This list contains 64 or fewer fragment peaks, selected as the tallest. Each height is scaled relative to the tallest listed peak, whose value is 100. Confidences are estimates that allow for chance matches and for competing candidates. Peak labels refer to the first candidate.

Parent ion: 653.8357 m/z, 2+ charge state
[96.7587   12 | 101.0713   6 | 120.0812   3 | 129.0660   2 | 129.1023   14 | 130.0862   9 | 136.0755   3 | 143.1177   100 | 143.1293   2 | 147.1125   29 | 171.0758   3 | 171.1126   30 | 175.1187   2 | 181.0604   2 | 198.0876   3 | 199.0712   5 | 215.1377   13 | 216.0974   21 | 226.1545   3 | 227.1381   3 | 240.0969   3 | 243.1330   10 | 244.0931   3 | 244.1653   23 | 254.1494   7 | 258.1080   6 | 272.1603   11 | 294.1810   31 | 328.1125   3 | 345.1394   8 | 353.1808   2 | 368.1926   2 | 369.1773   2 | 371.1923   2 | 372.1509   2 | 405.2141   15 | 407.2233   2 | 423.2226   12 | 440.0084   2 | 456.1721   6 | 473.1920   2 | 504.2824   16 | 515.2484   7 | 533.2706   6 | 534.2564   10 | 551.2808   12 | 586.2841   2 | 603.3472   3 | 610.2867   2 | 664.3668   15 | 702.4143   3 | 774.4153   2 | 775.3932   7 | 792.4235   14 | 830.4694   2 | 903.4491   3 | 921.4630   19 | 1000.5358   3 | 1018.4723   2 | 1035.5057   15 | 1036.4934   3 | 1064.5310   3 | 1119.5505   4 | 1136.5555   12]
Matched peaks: 147.1125 y1 | 294.1810 y2 | 423.2226 y3 | 551.2808 y4 | 664.3668 y5 | 792.4235 y6 | 921.4630 y7 | 1035.5057 y8 | 1136.5555 y9 | 171.1126 b2 | 272.1603 b3 | 515.2484 b5 | 129.1023 y1-H2O | 130.0862 y1-NH3 | 405.2141 y3-H2O | 533.2706 y4-H2O | 534.2564 y4-NH3 | 774.4153 y6-H2O | 775.3932 y6-NH3 | 903.4491 y7-H2O | 254.1494 b3-H2O | 368.1926 b4-H2O | 369.1773 b4-NH3 | 143.1177 a2 | 244.1653 a3 | 198.0876 internal-TN-H2O | 215.1377 internal-IT | 216.0974 internal-TN | 240.0969 internal-EQ-H2O | 244.0931 internal-NE | 258.1080 internal-EQ | 345.1394 internal-TNE | 353.1808 internal-EQL-H2O | 371.1923 internal-EQL | 372.1509 internal-NEQ | 101.0713 imm Q | 120.0812 imm F
Best hit: GITNEQLQEFK
Confidence: very strong
Calculated mass: 1305.6565 Da; Precursor error: +0.3 ppm; Bonds covered: 9 of 10; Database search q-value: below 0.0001; Protein match: Alpha-actinin (TRIADDRAFT_37811, B3S0V2); Residues: 731-741; Observed mass: 1305.657 Da

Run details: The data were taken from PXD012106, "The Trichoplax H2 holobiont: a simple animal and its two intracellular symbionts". The material is from Trichoplax sp. H2. Sample conditions: material: whole animals. Digestion enzyme: trypsin. The spectra come from Q Exactive, and fragmentation was by HCD.